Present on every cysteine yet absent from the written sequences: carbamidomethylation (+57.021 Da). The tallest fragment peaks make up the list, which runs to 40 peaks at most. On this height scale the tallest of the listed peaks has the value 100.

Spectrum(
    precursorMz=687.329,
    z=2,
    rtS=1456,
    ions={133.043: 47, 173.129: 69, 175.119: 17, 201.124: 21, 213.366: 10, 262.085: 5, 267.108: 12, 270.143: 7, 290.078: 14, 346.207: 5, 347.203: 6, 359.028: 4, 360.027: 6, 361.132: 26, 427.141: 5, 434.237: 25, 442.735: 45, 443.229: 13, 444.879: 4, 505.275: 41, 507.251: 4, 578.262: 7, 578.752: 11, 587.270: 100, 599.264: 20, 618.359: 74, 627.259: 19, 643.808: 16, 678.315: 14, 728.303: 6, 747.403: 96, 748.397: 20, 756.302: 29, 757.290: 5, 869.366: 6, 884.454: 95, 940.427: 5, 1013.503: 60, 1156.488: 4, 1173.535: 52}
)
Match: SLCEHELASTAR
Estimated probability: 0.99
Chemical formula: C55H92N18O21S | Share of listed intensity explained: 87% | Cleavages seen: 10 of 11 | Stretches of unproven order: T10-A11
Assignments:
y1	175.119
y3	347.203
y4	434.237
y5	505.275
y6	618.359
y7	747.403
y8	884.454
y8(2+)	442.735
y9	1013.503
y9(2+)	507.251
y10	1173.535
y10(2+)	587.270
y11(2+)	643.808
b2	201.124
b5	627.259
b6	756.302
b8	940.427
y10-H2O(2+)	578.262
y10-NH3(2+)	578.752
a2	173.129
a5	599.264
a6	728.303
prec-H2O(2+)	678.315
int(EH)	267.108
int(CEH)	427.141
immonium C(cam)	133.043

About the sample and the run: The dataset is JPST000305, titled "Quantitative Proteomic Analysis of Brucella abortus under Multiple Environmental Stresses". The sample is from Brucella abortus. Sample conditions: strain: 104-M; material: cells. Proteolysis: trypsin. Instrument: Q Exactive.